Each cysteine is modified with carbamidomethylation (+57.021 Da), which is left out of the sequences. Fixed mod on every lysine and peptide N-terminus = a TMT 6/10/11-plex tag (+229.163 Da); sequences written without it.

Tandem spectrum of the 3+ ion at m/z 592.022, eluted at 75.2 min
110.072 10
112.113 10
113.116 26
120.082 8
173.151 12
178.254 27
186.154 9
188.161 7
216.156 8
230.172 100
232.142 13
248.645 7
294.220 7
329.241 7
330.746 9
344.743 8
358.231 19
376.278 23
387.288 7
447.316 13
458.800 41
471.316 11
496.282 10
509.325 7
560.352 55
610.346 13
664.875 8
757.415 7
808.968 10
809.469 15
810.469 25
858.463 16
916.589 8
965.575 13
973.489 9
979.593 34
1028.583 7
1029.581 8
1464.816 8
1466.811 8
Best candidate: KTIDTFM(+31.99)AK, fairly confident, 90%
Theoretical neutral mass: 1773.0315 Da
Bonds covered: 8 of 8
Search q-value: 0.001
Protein's organism: Desulfitobacterium hafniense
Fragment ions:
m/z 376.278: y1 +K
m/z 447.316: y2 +A
m/z 610.346: y3 +M(+31.99)
m/z 757.415: y4 +F
m/z 858.463: y5 +T
m/z 973.489: y6 +D
m/z 294.220: b1++ +K
m/z 344.743: b2++ +T
m/z 916.589: b4 +ID
m/z 458.800: b4++
m/z 509.325: b5++ +T
m/z 120.082: imm. F
m/z 230.172: intact tag

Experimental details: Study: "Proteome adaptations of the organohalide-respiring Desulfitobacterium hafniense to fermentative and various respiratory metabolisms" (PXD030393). The sample is from Desulfitobacterium hafniense DCB-2. Sample conditions: strain: DCB-2; material: cells; extract: OFF-Gel peptide fraction; fraction: 11. The enzyme used for digestion was trypsin. Spectra from Orbitrap Fusion Lumos, fragmentation method HCD.